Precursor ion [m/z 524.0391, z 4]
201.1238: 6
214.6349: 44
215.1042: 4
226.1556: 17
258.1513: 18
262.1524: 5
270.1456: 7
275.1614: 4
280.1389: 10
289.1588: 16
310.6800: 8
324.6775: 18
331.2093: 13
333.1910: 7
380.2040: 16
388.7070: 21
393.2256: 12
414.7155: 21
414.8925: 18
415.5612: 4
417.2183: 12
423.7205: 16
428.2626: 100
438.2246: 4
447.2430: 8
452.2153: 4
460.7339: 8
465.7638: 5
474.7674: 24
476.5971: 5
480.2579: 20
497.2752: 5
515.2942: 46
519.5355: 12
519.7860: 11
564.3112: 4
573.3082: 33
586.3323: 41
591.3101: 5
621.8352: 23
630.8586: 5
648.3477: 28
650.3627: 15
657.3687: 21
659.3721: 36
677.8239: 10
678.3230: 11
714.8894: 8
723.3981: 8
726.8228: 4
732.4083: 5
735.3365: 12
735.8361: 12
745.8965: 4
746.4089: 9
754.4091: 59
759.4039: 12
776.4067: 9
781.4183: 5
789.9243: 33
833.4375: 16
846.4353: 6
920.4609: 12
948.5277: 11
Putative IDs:
1. AAHISPAQGSPKPPPAASPGVR: high, 99%
PTMs: none
Calculated monoisotopic mass: 2092.1178 Da
Error: +4.5 ppm
Intensity explained: 73%
Backbone bonds with an ion: 16 of 21
Protein: Transcription factor EB (TFEB, P19484)
Order taken from the database: A1-H3, P11-K12, G20-R22
Identified fragments:
- internal-IS, 201.1238
- y4^2, 214.6349
- internal-PK, 226.1556
- y5^2, 258.1513
- b3, 280.1389
- b6^2, 289.1588
- b7^2, 324.6775
- y3, 331.2093
- b8^2, 388.7070
- b4, 393.2256
- b13^3, 414.8925
- b9^2, 417.2183
- y4, 428.2626
- b14^3, 447.2430
- b10^2, 460.7339
- y10-18^2, 465.7638
- y10^2, 474.7674
- b5, 480.2579
- y5, 515.2942
- p-18^4, 519.5355
- p-17^4, 519.7860
- b12^2, 573.3082
- y6, 586.3323
- b13^2, 621.8352
- y13^2, 630.8586
- b7, 648.3477
- y14-18^2, 650.3627
- y7, 657.3687
- y14^2, 659.3721
- y15-17^2, 714.8894
- y15^2, 723.3981
- b16-17^2, 745.8965
- b8, 776.4067
- b17-17^2, 781.4183
- b17^2, 789.9243
- b10, 920.4609
- y10, 948.5277

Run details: Origin (species): Homo sapiens. The spectra were recorded with HCD fragmentation.